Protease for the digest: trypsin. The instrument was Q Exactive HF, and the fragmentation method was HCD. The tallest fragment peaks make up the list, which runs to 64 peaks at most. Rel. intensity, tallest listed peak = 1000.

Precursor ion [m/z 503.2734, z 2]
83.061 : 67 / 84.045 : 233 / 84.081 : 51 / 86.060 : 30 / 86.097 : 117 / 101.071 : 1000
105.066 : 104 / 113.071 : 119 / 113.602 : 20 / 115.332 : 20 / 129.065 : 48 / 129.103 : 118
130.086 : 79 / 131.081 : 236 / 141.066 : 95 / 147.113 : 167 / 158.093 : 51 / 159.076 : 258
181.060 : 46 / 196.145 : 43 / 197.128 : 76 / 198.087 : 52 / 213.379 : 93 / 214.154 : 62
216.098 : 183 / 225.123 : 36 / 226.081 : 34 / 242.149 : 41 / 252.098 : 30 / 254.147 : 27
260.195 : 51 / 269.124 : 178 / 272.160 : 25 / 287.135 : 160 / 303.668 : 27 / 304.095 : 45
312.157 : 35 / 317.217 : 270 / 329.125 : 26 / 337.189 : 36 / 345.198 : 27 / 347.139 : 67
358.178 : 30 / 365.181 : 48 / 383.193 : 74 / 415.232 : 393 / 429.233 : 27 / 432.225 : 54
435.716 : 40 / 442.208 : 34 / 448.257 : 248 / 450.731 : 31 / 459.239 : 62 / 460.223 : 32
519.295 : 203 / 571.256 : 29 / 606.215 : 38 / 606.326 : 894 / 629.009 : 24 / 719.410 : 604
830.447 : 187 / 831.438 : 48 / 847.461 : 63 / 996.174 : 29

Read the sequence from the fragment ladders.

Precursor (2+) at m/z 503.2734: neutral mass 1004.532 Da.

For the y series, read from the C-terminus and start from water plus a proton (19.018):
y1 147.113: +128.095 = K
y2 260.195: +113.082 = L/I
y3 317.217: +57.022 = G
y4 448.257: +131.040 = M
y5 519.295: +71.038 = A
y6 606.326: +87.031 = S
y7 719.410: +113.084 = L/I
y8 847.461: +128.051 = Q
From the last y ion to the whole peptide (MH+): 158.08 = possibly A + S, or G + T (order not shown)

b series, N-terminal end first, starting from the mass of a proton (1.007):
b2 159.076: +158.069 = possibly A + S, or G + T (order not shown)
b3 287.135: +128.059 = Q

These steps get as far as (158.069 Da)QLSAMGLK, leaving the gaps open. L = Leu or Ile.

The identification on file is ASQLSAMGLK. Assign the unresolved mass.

158.069 Da is AS, whose residues add up to 158.069.
Its calculated mass is 1004.532 Da, and the precursor gives 1004.532.

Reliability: 99%
What each peak is:
147.113 y1
260.195 y2
317.217 y3
448.257 y4
519.295 y5
606.326 y6
303.668 y6^2+
719.410 y7
847.461 y8
159.076 b2
287.135 b3
129.103 y1-18
130.086 y1-17
830.447 y8-17
415.232 y8-18^2+
459.239 y9-17^2+
141.066 b2-18
269.124 b3-18
383.193 b4-17
131.081 a2
198.087 int. SQ-18
214.154 int. QL-28
216.098 int. SQ
242.149 int. QL
254.147 int. LSA-18
272.160 int. LSA
347.139 int. SAMG
84.045 immonium Q-17
84.081 immonium K-17
86.097 immonium L/I
101.071 immonium Q